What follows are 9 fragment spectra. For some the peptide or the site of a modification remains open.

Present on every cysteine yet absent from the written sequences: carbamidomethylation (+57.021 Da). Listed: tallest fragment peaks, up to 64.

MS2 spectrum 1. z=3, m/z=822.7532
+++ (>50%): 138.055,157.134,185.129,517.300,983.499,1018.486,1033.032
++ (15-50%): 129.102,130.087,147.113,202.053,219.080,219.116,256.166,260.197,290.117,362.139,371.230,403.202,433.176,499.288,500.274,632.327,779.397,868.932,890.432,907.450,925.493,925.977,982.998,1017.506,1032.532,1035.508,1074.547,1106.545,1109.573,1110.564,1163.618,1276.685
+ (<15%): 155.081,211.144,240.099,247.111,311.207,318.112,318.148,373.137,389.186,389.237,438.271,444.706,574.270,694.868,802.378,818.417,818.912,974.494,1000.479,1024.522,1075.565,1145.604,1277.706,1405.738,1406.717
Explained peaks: y1 147.11 | y2 260.20 | y3 389.24 | y4 517.30 | y5 632.33 | y6 779.40 | y7 907.45 | y8 1035.51 | y9 1163.62 | y10 1276.69 | y11 1405.74 | y13^2 818.42 | y14^2 868.93 | y15^2 925.49 | y16^2 983.00 | y17^2 1032.53 | b2 185.13 | b3 256.17 | b4 403.20 | y1-H2O 129.10 | y1-NH3 130.09 | y3-H2O 371.23 | y4-H2O 499.29 | y4-NH3 500.27 | y7-NH3 890.43 | y8-H2O 1017.51 | y8-NH3 1018.49 | y9-H2O 1145.60 | y11-NH3^2 694.87 | y16-NH3^2 974.49 | b5-CH4SO 438.27 | a2 157.13 | internal-AM(ox) 219.08 | internal-M(ox)V-CO 219.12 | internal-M(ox)V 247.11 | internal-AAM(ox) 290.12 | internal-AM(ox)V 318.15 | internal-M(ox)VD 362.14 | internal-DQE 373.14 | internal-AAM(ox)V 389.19 | internal-AM(ox)VD 433.18 | y13^2+i 818.91 | y16^2+i 983.50 | y17^2+i 1033.03
Interpretation: LAAM(ox)VDITTEELKQQFDQEIK (firm)
Calculated mass: 2465.2360 Da; Explained intensity: 79%; Bonds covered: 18 of 20

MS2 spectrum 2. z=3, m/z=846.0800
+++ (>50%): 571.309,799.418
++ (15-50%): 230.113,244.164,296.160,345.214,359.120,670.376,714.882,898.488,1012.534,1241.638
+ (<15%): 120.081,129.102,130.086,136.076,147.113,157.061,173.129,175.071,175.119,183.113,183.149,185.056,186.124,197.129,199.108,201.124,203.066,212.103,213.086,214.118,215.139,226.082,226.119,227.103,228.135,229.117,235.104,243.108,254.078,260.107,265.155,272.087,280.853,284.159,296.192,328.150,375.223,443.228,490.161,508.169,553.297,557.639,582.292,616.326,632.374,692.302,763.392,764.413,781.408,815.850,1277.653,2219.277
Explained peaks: y1 147.11 | y2 244.16 | y3 345.21 | y5 571.31 | y6 670.38 | y7 799.42 | y8 898.49 | y9 1012.53 | y11 1241.64 | b2 203.07 | b5 508.17 | y1-H2O 129.10 | y1-NH3 130.09 | y4-NH3^2 229.12 | y5-H2O 553.30 | y7-H2O 781.41 | b2-H2O 185.06 | b3-H2O 272.09 | b4-H2O 359.12 | b5-H2O 490.16 | a2 175.07 | internal-TV-CO 173.13 | internal-TV-H2O 183.11 | internal-NV-CO 186.12 | internal-VP 197.13 | internal-TP 199.11 | internal-TV 201.12 | internal-QT-H2O 212.10 | internal-NV 214.12 | internal-TL 215.14 | internal-PE 227.10 | internal-QT 230.11 | internal-QN 243.11 | internal-MQ 260.11 | internal-PET 328.15 | internal-VTQN 443.23
Interpretation: DSSSMMQTLLTVTQNVEVPETPK with an M+1 precursor (tentative); alternatively DSSSMMQ(deam)TLLTVTQNVEVPETPK (speculative)
Deamidation and a 13C precursor both add about 1 Da.

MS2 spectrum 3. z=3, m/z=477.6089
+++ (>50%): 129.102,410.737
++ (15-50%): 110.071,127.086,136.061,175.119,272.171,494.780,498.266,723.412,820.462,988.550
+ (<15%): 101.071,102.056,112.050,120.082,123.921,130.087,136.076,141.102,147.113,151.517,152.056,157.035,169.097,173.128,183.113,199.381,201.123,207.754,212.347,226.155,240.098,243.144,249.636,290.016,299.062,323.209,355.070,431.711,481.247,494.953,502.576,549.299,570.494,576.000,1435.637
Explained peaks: y1 175.12 | y2 272.17 | y4 498.27 | y4^2 249.64 | y6 723.41 | y7 820.46 | y7^2 410.74 | y9 988.55 | y9^2 494.78 | y4-NH3 481.25 | a1 129.10 | internal-PA-CO 141.10 | internal-PA 169.10 | internal-KP 226.16 | internal-PPK 323.21 | internal-PPKPE 549.30 | E immonium 102.06
Interpretation: (carb)-LSAKPAPPKPEPR (firm)
Calculated mass: 1429.8041 Da; Explained intensity: 66%; Bonds covered: 6 of 12

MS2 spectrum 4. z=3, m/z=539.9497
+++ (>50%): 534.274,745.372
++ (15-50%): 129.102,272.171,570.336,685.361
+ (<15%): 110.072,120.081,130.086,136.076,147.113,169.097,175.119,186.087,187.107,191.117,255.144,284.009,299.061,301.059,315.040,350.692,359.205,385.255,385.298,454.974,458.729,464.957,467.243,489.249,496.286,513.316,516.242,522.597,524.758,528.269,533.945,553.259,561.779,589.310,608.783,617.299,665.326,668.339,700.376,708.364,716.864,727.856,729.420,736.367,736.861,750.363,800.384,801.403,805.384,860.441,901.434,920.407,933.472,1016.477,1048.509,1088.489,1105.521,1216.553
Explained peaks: y1 175.12 | y2 272.17 | y3 385.26 | y4 513.32 | y5 570.34 | y6 685.36 | y7 800.38 | y8 901.43 | y9 1016.48 | y12^2 716.86 | y13^2 745.37 | b6^2 359.21 | b8 933.47 | b8^2 467.24 | b9 1048.51 | b9^2 524.76 | b10 1105.52 | b10^2 553.26 | b11^2 617.30 | y2-NH3 255.14 | y4-NH3 496.29 | y6-NH3 668.34 | y13-H2O^2 736.37 | y13-NH3^2 736.86 | b2-NH3 169.10 | b6-NH3 700.38 | b6-NH3^2 350.69 | b8-NH3^2 458.73 | b9-NH3^2 516.24 | b10-NH3 1088.49 | b11-NH3 1216.55 | b11-NH3^2 608.78 | b12-NH3^2 665.33 | prec-H2O^3 533.95 | prec-NH3^3 534.27 | internal-GQ 186.09 | F immonium 120.08
Interpretation: KGFRLDTDDGQLPR (firm)
Calculated mass: 1616.8271 Da; Explained intensity: 81%; Bonds covered: 11 of 13

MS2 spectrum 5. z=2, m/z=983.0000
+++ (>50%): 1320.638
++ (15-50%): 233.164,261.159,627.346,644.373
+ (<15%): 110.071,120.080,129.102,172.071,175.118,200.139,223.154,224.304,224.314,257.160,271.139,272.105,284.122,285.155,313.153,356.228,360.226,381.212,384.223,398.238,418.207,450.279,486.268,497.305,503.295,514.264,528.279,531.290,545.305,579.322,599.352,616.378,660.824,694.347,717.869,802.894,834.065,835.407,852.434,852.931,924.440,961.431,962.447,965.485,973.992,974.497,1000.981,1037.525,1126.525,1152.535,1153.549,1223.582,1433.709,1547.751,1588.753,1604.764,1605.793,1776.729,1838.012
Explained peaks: y1 175.12 | y3 450.28 | y4 579.32 | y5 694.35 | y7 924.44 | y8 1037.53 | y9 1152.54 | y10 1223.58 | y11 1320.64 | y11^2 660.82 | y12 1433.71 | y13 1547.75 | y14^2 802.89 | y15^2 852.43 | b2 261.16 | b3 360.23 | b5 531.29 | b6 644.37 | b5-NH3 514.26 | b6-NH3 627.35 | a2 233.16 | a5 503.30 | a6 616.38 | prec-NH3^2 973.99 | internal-GN 172.07 | internal-VGN 271.14 | internal-PAD 284.12 | internal-GNL 285.16 | internal-VGNL 384.22 | internal-FVGN 418.21 | F immonium 120.08 | y15^2+i 852.93 | prec-NH3^2+i 974.50
Interpretation: LFVGNLPADITEDEFKR with an M+1 precursor (good)
Calculated mass: 1963.0051 Da; Explained intensity: 77%; Bonds covered: 13 of 16

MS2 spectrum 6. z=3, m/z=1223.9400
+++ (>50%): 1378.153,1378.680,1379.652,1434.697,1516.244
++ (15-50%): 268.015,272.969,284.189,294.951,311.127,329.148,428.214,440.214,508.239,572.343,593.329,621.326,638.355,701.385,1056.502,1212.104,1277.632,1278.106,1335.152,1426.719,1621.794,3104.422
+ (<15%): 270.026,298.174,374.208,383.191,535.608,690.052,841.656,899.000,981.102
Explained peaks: y5 572.34 | y6 701.39 | y26^2 1378.15 | y27^2 1434.70 | y28^2 1516.24 | b4 428.21 | b6 638.36 | b5-NH3 508.24 | b6-NH3 621.33 | internal-VDN 329.15 | internal-PIY 374.21 | internal-DNPI 440.21
Interpretation: VVDNPIYLSDMGAALTGAESHELQDVLEETNIPK with an M+1 precursor (tentative)

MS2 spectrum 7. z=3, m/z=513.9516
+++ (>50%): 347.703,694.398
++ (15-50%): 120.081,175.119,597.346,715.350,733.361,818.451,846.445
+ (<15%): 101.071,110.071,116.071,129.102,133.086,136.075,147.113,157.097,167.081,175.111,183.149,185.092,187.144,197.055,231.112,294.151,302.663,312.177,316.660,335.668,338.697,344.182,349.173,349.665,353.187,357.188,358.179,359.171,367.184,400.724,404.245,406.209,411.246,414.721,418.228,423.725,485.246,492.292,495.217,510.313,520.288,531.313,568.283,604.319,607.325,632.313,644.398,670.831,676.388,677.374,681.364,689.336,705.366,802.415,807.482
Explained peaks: y1 175.12 | y2 312.18 | y3 411.25 | y4 510.31 | y5 597.35 | y6 694.40 | y6^2 347.70 | y7 807.48 | y7^2 404.25 | b3 357.19 | b4 485.25 | b5 632.31 | b5^2 316.66 | b6 733.36 | b6^2 367.18 | b7 846.45 | b7^2 423.73 | y6-H2O 676.39 | y6-NH3 677.37 | y6-H2O^2 338.70 | b6-H2O 715.35 | b6-H2O^2 358.18 | b7-H2O^2 414.72 | a5 604.32 | a6 705.37 | a7 818.45 | internal-PS-CO 157.10 | internal-PS-H2O 167.08 | internal-PS 185.09 | internal-PSVVH 520.29 | Q immonium 101.07 | H immonium 110.07 | F immonium 120.08
Interpretation: AREQFTLPSVVHR (firm)
Calculated mass: 1538.8318 Da; Explained intensity: 84%; Bonds covered: 10 of 12

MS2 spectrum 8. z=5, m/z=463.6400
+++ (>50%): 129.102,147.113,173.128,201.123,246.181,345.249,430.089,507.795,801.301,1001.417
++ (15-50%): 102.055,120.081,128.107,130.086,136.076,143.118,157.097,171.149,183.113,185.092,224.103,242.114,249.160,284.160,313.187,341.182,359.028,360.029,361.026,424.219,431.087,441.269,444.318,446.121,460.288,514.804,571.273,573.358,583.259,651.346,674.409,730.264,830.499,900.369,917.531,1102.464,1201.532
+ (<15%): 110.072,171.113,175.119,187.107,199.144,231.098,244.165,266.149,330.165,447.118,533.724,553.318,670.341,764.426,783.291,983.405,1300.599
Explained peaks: y1 147.11 | y2 246.18 | y3 345.25 | y3^2 173.13 | y4 444.32 | y5 573.36 | y6 674.41 | y8 830.50 | y9 917.53 | y10^2 507.80 | b2 201.12 | b12 1201.53 | b13 1300.60 | y1-H2O 129.10 | y1-NH3 130.09 | b2-H2O 183.11 | b3-H2O 284.16 | internal-PSG-H2O 224.10 | internal-PSG 242.11 | internal-VTE 330.17 | internal-VPSG 341.18 | internal-PSGVTE 571.27 | E immonium 102.06 | H immonium 110.07
Interpretation: VTTVASHTSDSDVPSGVTEVVVK (firm)
Calculated mass: 2313.1700 Da; Explained intensity: 48%; Bonds covered: 11 of 22

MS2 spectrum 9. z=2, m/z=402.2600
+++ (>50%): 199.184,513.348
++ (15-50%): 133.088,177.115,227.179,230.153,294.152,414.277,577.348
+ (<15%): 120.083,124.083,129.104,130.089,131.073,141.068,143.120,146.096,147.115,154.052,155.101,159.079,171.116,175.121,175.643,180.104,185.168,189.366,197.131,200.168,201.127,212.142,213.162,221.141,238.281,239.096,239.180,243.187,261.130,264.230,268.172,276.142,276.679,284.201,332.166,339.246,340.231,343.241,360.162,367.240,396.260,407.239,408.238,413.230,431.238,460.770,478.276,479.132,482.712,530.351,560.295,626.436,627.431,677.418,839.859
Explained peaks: y1 147.12 | y2 294.15 | y3 407.24 | y4 478.28 | y5 577.35 | b2 227.18 | y1-H2O 129.10 | y1-NH3 130.09 | y2-CH4SO 230.15 | y2-H2O 276.14 | y3-CH4SO 343.24 | y4-CH4SO 414.28 | y5-CH4SO 513.35 | y6-CH4SO 626.44 | a2 199.18 | internal-VA-CO 143.12 | internal-VA 171.12 | internal-IV-CO 185.17 | internal-IV 213.16 | internal-LM(ox) 261.13 | internal-IVA 284.20 | internal-ALM(ox) 332.17 | internal-VALM(ox) 431.24
Interpretation: LIVALM(ox)K (firm)
Calculated mass: 802.4986 Da; Explained intensity: 73%; Bonds covered: 5 of 6

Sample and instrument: Sample species: Homo sapiens. The protease used was trypsin. Peptide fragmentation: HCD.